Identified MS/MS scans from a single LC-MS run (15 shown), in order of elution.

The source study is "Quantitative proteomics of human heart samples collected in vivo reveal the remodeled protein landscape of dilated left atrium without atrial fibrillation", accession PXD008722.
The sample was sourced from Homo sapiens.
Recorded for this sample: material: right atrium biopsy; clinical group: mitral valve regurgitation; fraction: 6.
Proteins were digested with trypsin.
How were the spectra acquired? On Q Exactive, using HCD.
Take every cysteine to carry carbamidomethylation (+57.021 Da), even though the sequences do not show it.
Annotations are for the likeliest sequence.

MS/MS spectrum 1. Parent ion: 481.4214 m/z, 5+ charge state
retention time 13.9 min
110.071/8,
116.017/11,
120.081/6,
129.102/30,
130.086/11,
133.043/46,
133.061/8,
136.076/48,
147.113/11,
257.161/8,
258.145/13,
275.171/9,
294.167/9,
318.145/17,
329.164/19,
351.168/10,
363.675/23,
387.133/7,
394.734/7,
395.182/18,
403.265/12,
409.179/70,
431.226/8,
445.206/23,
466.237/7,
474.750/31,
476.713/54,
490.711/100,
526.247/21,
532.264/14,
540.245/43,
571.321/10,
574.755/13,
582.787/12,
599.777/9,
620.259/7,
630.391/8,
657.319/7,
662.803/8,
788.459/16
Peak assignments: 490.711 is b7²⁺ | 409.179 is b6²⁺ | 136.076 is immonium Y | 133.043 is immonium C(cam) | 540.245 is b8²⁺ | 474.750 is y8²⁺ | 129.102 is y1-H2O | 329.164 is b5²⁺ | 788.459 is y7 | 532.264 is y9²⁺ | 258.145 is y2-NH3 | 582.787 is y10²⁺ | 403.265 is y3 | 147.113 is y1 | 130.086 is y1-NH3 | 275.171 is y2 | 294.167 is b2 | 110.071 is immonium H | 662.803 is y11²⁺ | 431.226 is b3 | 630.391 is y5 | 257.161 is y2-H2O | 466.237 is y8-NH3²⁺ | 620.259 is b9²⁺ | 387.133 is internal PEC | 394.734 is y7²⁺ | 657.319 is b5
Candidate: HRHPECYVCTDCGTNLKQK (confident, 99%)
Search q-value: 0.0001
Precursor neutral mass: 2402.071 Da

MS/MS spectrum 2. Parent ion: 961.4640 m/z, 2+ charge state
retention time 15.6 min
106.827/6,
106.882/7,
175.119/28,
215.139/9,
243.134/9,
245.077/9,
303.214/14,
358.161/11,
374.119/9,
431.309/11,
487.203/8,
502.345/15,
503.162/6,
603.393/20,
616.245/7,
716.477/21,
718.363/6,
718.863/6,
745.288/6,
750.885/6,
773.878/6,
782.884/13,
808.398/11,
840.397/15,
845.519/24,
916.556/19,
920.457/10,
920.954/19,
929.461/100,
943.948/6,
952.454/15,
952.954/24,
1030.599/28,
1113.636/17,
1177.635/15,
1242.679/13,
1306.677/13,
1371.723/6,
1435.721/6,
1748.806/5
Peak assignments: 929.461 is precursor-CH4SO²⁺ | 1030.599 is y9 | 175.119 is y1 | 845.519 is y7 | 952.954 is precursor-NH3²⁺ | 716.477 is y6 | 603.393 is y5 | 916.556 is y8 | 1113.636 is y10-CH4SO | 840.397 is y14²⁺ | 1177.635 is y10 | 502.345 is y4 | 952.454 is precursor-H2O²⁺ | 303.214 is y2 | 782.884 is y13²⁺ | 1306.677 is y11 | 1242.679 is y11-CH4SO | 808.398 is y14-CH4SO²⁺ | 358.161 is b3 | 431.309 is y3 | 243.134 is b2 | 374.119 is internal EDE | 215.139 is a2 | 245.077 is internal ED | 487.203 is b4 | 616.245 is b5 | 1371.723 is y12-CH4SO | 750.885 is y13-CH4SO²⁺ | 745.288 is b6 | 503.162 is internal EDEE | 1435.721 is y12 | 718.863 is y12²⁺ iso1 | 718.363 is y12²⁺ | 773.878 is y13-H2O²⁺
Candidate: LEDEEEM(+15.99)NAELTAKKR (confident, 99%)
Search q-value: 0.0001
Precursor neutral mass: 1920.913 Da

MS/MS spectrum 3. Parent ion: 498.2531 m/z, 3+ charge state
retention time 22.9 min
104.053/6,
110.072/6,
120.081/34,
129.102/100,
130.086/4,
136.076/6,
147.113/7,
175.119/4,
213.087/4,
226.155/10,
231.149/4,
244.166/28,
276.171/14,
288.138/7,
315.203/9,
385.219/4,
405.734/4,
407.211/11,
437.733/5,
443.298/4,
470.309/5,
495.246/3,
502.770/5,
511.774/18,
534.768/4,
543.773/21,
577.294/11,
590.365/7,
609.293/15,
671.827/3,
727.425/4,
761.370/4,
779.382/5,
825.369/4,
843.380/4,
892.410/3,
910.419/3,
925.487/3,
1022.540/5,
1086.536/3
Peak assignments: 129.102 is y1-H2O | 120.081 is immonium F | 244.166 is y2 | 543.773 is y9²⁺ | 511.774 is y9-CH4SO²⁺ | 609.293 is y10²⁺ | 276.171 is b2 | 577.294 is y10-CH4SO²⁺ | 407.211 is b3 | 226.155 is y2-H2O | 315.203 is y3 | 147.113 is y1 | 590.365 is y5 | 104.053 is immonium M | 110.072 is immonium H | 1022.540 is y9-CH4SO | 437.733 is y7²⁺ | 405.734 is y7-CH4SO²⁺ | 443.298 is y4 | 727.425 is y6 | 130.086 is y1-NH3 | 213.087 is internal PD | 534.768 is y9-H2O²⁺ | 1086.536 is y9 | 925.487 is y8-CH4SO | 495.246 is y8²⁺
Candidate: FKMPDM(+15.99)HFKAPK (confident, 99%)
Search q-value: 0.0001
Precursor neutral mass: 1491.737 Da

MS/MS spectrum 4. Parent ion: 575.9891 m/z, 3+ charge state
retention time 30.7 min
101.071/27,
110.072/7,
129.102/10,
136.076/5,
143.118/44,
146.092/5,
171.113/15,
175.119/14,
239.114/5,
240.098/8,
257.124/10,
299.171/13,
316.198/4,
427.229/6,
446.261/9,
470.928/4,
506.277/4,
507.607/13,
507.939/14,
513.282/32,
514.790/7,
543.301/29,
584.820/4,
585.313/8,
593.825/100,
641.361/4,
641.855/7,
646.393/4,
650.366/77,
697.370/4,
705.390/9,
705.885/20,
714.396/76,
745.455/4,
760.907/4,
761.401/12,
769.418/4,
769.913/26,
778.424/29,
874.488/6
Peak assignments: 593.825 is y11²⁺ | 650.366 is y12²⁺ | 714.396 is y13²⁺ | 143.118 is a2 | 543.301 is y10²⁺ | 778.424 is y14²⁺ | 101.071 is immonium Q | 769.913 is y14-NH3²⁺ | 705.885 is y13-NH3²⁺ | 171.113 is b2 | 175.119 is y1 | 299.171 is b3 | 257.124 is internal QQ | 705.390 is y13-H2O²⁺ | 446.261 is y8²⁺ | 585.313 is y11-NH3²⁺ | 514.790 is y9²⁺ | 641.855 is y12-NH3²⁺ | 110.072 is immonium H | 874.488 is y8-NH3 | 427.229 is b4 | 136.076 is immonium Y | 769.418 is y14-H2O²⁺ | 584.820 is y11-H2O²⁺ | 506.277 is y9-NH3²⁺ | 641.361 is b6
Candidate: GLQQITGHGGLRGYLR (confident, 99%)
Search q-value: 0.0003
Precursor neutral mass: 1724.945 Da

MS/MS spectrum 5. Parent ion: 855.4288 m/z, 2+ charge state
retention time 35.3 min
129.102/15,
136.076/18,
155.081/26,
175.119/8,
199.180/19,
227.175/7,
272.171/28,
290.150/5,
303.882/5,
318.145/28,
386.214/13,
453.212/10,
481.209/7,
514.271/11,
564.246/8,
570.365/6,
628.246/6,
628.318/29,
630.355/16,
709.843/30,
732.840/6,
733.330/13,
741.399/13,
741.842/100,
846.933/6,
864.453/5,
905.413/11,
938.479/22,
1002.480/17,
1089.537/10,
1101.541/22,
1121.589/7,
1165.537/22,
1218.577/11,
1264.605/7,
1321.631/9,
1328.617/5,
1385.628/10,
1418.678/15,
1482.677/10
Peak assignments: 136.076 is immonium Y | 630.355 is y6 | 1218.577 is y11 | 905.413 is y8 | 453.212 is y8²⁺ | 1089.537 is y10 | 175.119 is y1
Candidate: YSLKEALCDPTVASR (fairly confident, 90%)
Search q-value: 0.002
Precursor neutral mass: 1708.843 Da
Likely interfering peptide: LLPGYYM(+15.99)NLNQNPR/2 at m/z 854.93, with 227.175 is b2 | 272.171 is y2 | 386.214 is y3 | 514.271 is y4 | 628.318 is y5 | 741.399 is y6 | 1002.480 is y8 | 1165.537 is y9 | 1385.628 is y11 | 1482.677 is y12

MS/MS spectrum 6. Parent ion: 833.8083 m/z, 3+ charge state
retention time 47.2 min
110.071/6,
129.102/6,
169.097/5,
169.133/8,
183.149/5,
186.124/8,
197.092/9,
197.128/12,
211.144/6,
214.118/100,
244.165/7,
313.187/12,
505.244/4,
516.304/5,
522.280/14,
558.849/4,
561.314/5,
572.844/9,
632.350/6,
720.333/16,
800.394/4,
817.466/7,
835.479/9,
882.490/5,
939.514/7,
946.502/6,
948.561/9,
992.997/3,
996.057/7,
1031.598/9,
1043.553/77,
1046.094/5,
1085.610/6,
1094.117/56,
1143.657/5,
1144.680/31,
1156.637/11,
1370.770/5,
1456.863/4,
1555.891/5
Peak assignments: 214.118 is b2 | 1043.553 is y9 | 1094.117 is y21²⁺ | 720.333 is y6 | 522.280 is y9²⁺ | 313.187 is b3 | 197.128 is internal VP | 1156.637 is y10 | 197.092 is b2-NH3 | 186.124 is a2 | 169.133 is internal VP-CO | 996.057 is y19²⁺ | 244.165 is y2 | 939.514 is y18²⁺ | 211.144 is internal IP | 946.502 is y8 | 129.102 is y1-H2O | 110.071 is immonium H | 1085.610 is y21-NH3²⁺ | 561.314 is internal PVIGGH | 183.149 is internal IP-CO | 1555.891 is y14 | 1143.657 is y22²⁺ | 1370.770 is y12 | 882.490 is y16²⁺ | 1456.863 is b15 | 505.244 is y4
Candidate: VNVPVIGGHAGKTIIPLISQCTPK (confident, 99%)
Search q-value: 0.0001
Precursor neutral mass: 2498.403 Da

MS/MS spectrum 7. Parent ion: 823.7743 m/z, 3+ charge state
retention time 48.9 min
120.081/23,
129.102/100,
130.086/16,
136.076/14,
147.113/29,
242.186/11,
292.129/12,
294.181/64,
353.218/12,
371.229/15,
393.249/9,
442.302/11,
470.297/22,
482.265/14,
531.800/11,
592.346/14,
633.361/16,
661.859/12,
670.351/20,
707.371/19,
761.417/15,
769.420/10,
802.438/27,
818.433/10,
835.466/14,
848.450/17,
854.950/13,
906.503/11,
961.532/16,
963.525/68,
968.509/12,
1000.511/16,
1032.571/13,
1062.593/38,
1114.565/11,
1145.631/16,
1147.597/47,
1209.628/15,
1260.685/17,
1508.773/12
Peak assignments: 129.102 is y1-H2O | 963.525 is y9 | 294.181 is y2 | 1147.597 is b10 | 1062.593 is y10 | 147.113 is y1 | 802.438 is precursor-CH4SO³⁺ | 120.081 is immonium F | 470.297 is b4 | 707.371 is y6 | 1260.685 is b11 | 848.450 is b7 | 130.086 is y1-NH3 | 1145.631 is y11-CH4SO | 1000.511 is y18²⁺ | 961.532 is b8 | 633.361 is b5 | 1209.628 is y11 | 371.229 is b3 | 761.417 is b6 | 136.076 is immonium Y | 482.265 is y9²⁺ | 835.466 is y7 | 592.346 is y5 | 854.950 is y16²⁺ | 1032.571 is b9 | 292.129 is internal YQ | 661.859 is y12²⁺ | 1508.773 is y14 | 353.218 is b3-H2O | 968.509 is y18-CH4SO²⁺ | 906.503 is y8 | 442.302 is a4 | 531.800 is y10²⁺ | 1114.565 is y20²⁺ | 242.186 is b2 | 818.433 is y7-NH3 | 393.249 is y3
Candidate: KLEVYQSIADLM(+15.99)VGAKDQAVFK (confident, 99%)
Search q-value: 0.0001
Precursor neutral mass: 2468.301 Da

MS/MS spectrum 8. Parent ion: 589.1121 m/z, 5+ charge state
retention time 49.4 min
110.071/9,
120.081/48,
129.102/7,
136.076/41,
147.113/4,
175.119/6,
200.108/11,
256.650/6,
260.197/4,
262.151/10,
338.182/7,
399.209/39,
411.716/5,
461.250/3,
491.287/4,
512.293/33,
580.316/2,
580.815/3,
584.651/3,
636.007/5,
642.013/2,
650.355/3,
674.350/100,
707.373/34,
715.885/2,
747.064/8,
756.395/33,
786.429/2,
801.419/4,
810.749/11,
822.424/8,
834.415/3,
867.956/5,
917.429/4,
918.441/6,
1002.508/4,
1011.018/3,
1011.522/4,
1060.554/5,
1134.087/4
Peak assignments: 674.350 is b18³⁺ | 120.081 is immonium F | 136.076 is immonium Y | 399.209 is y3 | 707.373 is b19³⁺ | 512.293 is y4 | 756.395 is b20³⁺ | 200.108 is y3²⁺ | 810.749 is b21³⁺ | 262.151 is y2 | 110.071 is immonium H | 822.424 is y6 | 338.182 is y5²⁺ | 256.650 is y4²⁺ | 175.119 is y1 | 411.716 is y6²⁺ | 1060.554 is b19²⁺ | 867.956 is b15-NH3²⁺ | 636.007 is b17³⁺ | 1011.522 is b18²⁺ iso1 | 491.287 is b8²⁺ | 1002.508 is b18-NH3²⁺ | 1134.087 is b20²⁺ | 584.651 is b15³⁺ | 1011.018 is b18²⁺ | 461.250 is y7²⁺ | 786.429 is b14-NH3²⁺
Candidate: (-17.03)-QMSLLLRRPPGREAYPGDVFYLHSR (fairly confident, 90%)
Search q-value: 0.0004
Precursor neutral mass: 2940.524 Da

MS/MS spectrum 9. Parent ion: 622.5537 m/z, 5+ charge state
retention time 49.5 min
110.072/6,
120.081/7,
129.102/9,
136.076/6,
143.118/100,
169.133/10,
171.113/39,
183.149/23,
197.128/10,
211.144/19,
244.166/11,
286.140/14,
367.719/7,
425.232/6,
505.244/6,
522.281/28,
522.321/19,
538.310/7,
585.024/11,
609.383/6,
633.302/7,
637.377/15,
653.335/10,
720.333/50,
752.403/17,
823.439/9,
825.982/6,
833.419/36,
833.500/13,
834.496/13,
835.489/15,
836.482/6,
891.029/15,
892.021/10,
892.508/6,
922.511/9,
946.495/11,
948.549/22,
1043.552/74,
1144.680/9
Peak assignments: 143.118 is a2 | 1043.552 is y9 | 720.333 is y6 | 171.113 is b2 | 833.419 is y7 | 522.281 is y9²⁺ | 183.149 is internal IP-CO | 211.144 is internal IP | 637.377 is internal PARVNV | 286.140 is b3 | 946.495 is y8 | 244.166 is y2 | 169.133 is internal VP-CO | 197.128 is internal VP | 129.102 is y1-H2O | 823.439 is b8 | 922.511 is b9 | 538.310 is internal PARVN | 633.302 is y5 | 505.244 is y4 | 110.072 is immonium H
Candidate: GLDPARVNVPVIGGHAGKTIIPLISQCTPK (fairly confident, 90%)
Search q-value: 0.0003
Precursor neutral mass: 3107.732 Da

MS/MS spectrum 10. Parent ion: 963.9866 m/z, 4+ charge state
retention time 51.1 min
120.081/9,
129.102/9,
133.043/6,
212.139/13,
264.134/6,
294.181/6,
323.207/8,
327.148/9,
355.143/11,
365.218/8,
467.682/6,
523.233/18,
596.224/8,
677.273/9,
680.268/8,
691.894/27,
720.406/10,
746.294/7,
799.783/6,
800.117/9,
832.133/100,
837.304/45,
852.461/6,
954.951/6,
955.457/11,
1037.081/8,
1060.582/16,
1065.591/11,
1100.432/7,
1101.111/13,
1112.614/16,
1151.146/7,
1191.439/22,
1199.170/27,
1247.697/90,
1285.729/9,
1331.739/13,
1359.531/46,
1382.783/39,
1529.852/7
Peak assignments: 832.133 is y23³⁺ | 1247.697 is y23²⁺ | 1359.531 is b11 | 837.304 is b6 | 1382.783 is y12 | 691.894 is y12²⁺ | 1199.170 is y22²⁺ | 1191.439 is b9 | 523.233 is internal PPCPA | 1060.582 is y9 | 1101.111 is y20²⁺ | 1331.739 is y25²⁺ | 1065.591 is y19²⁺ | 355.143 is internal CPP | 720.406 is y6 | 677.273 is b5 | 800.117 is y22³⁺ iso1 | 120.081 is immonium F | 1285.729 is y11 | 323.207 is internal PPK | 365.218 is internal APPV | 1037.081 is y18²⁺ | 680.268 is b11²⁺ | 596.224 is b9²⁺ | 1529.852 is y13 | 799.783 is y22³⁺ | 294.181 is internal PPV | 467.682 is b7²⁺ | 133.043 is immonium C(cam)
Candidate: KCCVECPPCPAPPVAGPSVFLFPPKPKDTLMISR (fairly confident, 90%)
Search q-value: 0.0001
Precursor neutral mass: 3851.917 Da

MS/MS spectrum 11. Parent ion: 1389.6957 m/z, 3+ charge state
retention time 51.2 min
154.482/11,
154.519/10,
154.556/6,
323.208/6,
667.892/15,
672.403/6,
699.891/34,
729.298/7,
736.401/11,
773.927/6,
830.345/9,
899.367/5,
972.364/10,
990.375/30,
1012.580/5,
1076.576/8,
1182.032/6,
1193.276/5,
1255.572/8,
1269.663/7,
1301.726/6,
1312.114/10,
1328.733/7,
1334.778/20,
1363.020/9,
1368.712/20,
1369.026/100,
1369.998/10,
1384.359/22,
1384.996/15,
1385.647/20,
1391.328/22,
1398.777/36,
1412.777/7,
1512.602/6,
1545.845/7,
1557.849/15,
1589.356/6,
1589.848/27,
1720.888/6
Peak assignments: 1398.777 is y12 | 699.891 is y12²⁺ | 990.375 is b8 | 1334.778 is y12-CH4SO | 667.892 is y12-CH4SO²⁺ | 736.401 is y6 | 972.364 is b8-H2O | 830.345 is b7 | 1076.576 is y9 | 729.298 is b6 | 1545.845 is y13 | 672.403 is y6-CH4SO | 1512.602 is b13 | 1589.356 is y29²⁺ | 323.208 is internal PPK | 1301.726 is y11 | 1012.580 is y9-CH4SO
Candidate: SCDKTHTCPPCPAPELLGGPSVFLFPPKPKDTLM(+15.99)ISR (fairly confident, 90%)
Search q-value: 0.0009
Precursor neutral mass: 4166.065 Da

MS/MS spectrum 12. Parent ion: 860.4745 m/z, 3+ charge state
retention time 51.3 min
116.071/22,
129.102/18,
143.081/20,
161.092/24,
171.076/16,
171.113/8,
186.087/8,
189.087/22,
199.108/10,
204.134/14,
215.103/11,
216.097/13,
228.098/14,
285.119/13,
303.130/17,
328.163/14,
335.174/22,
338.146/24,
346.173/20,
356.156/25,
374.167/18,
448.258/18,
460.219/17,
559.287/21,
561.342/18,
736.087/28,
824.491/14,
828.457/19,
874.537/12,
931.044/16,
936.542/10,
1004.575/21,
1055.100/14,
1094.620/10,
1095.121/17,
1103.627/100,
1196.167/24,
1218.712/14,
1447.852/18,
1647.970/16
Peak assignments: 1103.627 is y20²⁺ | 356.156 is b5-H2O | 1196.167 is y23²⁺ | 161.092 is a2 | 189.087 is b2 | 335.174 is y3 | 1004.575 is y18²⁺ | 559.287 is internal PTFNV | 346.173 is a5 | 561.342 is y5 | 448.258 is y4 | 129.102 is y1-H2O | 374.167 is b5 | 1447.852 is y13 | 303.130 is b4 | 460.219 is internal PTFN | 1095.121 is y20-NH3²⁺ | 1647.970 is y15 | 171.076 is b2-H2O | 931.044 is y17²⁺ | 228.098 is b3-H2O | 204.134 is y2 | 1055.100 is y19²⁺ | 1218.712 is y11 | 824.491 is y15²⁺ | 216.097 is internal TGG | 285.119 is b4-H2O | 874.537 is y8 | 1094.620 is y20-H2O²⁺ | 199.108 is internal PT | 186.087 is internal GGA | 171.113 is internal PT-CO
Candidate: STGGAPTFNVTVTKTDKTLVLLMGK (confident, 99%)
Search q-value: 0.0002
Precursor neutral mass: 2578.402 Da

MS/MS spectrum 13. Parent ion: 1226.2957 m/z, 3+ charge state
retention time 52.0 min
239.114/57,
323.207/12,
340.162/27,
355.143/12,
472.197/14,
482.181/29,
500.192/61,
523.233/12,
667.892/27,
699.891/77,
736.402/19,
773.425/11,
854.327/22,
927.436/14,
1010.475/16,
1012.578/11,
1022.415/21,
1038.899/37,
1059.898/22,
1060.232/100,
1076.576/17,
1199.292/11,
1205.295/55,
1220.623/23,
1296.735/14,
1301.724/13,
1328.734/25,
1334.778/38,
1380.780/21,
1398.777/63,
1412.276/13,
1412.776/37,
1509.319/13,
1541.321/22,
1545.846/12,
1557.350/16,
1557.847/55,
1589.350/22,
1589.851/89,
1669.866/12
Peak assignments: 699.891 is y12²⁺ | 1398.777 is y12 | 500.192 is b4 | 239.114 is b2 | 1557.847 is y29-CH4SO²⁺ iso1 | 1334.778 is y12-CH4SO | 1412.776 is y26²⁺ iso1 | 482.181 is b4-H2O | 340.162 is b3 | 667.892 is y12-CH4SO²⁺ | 1220.623 is precursor-NH3³⁺ | 854.327 is b7 | 1589.350 is y29²⁺ | 1022.415 is b9 | 736.402 is y6 | 1076.576 is y9 | 1557.350 is y29-CH4SO²⁺ | 927.436 is b18-H2O²⁺ | 472.197 is a4 | 1301.724 is y11 | 1412.276 is y26²⁺ | 323.207 is internal PPK | 355.143 is internal CPP | 1545.846 is y13 | 523.233 is internal PPCPA | 1012.578 is y9-CH4SO | 773.425 is y13²⁺
Candidate: THTCPPCPAPELLGGPSVFLFPPKPKDTLM(+15.99)ISR (fairly confident, 90%)
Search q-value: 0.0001
Precursor neutral mass: 3675.865 Da

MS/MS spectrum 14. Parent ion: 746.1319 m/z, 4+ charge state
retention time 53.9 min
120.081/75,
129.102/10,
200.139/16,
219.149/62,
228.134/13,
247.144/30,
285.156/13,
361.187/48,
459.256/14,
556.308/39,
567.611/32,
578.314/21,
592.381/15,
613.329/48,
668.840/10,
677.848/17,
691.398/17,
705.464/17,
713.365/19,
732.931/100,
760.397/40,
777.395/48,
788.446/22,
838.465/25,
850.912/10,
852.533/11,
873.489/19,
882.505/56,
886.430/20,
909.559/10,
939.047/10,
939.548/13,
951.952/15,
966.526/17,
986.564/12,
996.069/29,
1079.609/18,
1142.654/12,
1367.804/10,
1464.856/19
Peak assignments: 120.081 is immonium F | 777.395 is b14²⁺ | 567.611 is b15³⁺ | 838.465 is y8 | 578.314 is y6 | 886.430 is b16²⁺ | 713.365 is b13²⁺ | 1079.609 is y10 | 677.848 is b12²⁺ | 966.526 is y9 | 691.398 is y7 | 951.952 is b17²⁺ | 850.912 is b15²⁺ | 129.102 is y1-H2O | 668.840 is b12-H2O²⁺
Candidate: LRPDRVAMQDATAQM(+15.99)AMLQFISSGLSK (fairly confident, 90%)
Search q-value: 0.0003
Precursor neutral mass: 2980.498 Da

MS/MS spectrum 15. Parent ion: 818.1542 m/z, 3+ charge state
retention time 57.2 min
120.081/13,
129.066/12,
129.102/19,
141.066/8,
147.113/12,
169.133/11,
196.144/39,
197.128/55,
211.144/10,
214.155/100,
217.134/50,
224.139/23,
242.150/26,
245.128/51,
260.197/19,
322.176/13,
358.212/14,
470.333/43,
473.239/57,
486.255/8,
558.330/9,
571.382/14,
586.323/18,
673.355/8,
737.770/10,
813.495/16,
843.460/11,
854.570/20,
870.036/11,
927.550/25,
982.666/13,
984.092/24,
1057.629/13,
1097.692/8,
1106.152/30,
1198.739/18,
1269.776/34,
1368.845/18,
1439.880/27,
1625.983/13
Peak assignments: 214.155 is a2 | 473.239 is internal PFID | 245.128 is internal PF | 217.134 is internal PF-CO | 470.333 is y4 | 1269.776 is y12 | 1106.152 is y21²⁺ | 1439.880 is y14 | 242.150 is b2 | 927.550 is y18²⁺ | 984.092 is y19²⁺ | 224.139 is b2-H2O | 854.570 is y8 | 260.197 is y2 | 129.102 is y1-H2O | 1368.845 is y13 | 1198.739 is y11 | 586.323 is internal PFIDI | 813.495 is y16²⁺ | 358.212 is internal LPF | 571.382 is y5 | 1057.629 is y20²⁺ | 120.081 is immonium F | 982.666 is y9 | 1625.983 is y16 | 322.176 is b3-NH3 | 147.113 is y1 | 870.036 is y17²⁺ | 737.770 is y21³⁺ | 211.144 is internal LP | 673.355 is internal PFIDIS | 1097.692 is y10
Candidate: QLPFIDISVAVATDKGLLTPIIK (confident, 99%)
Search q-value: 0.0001
Precursor neutral mass: 2451.441 Da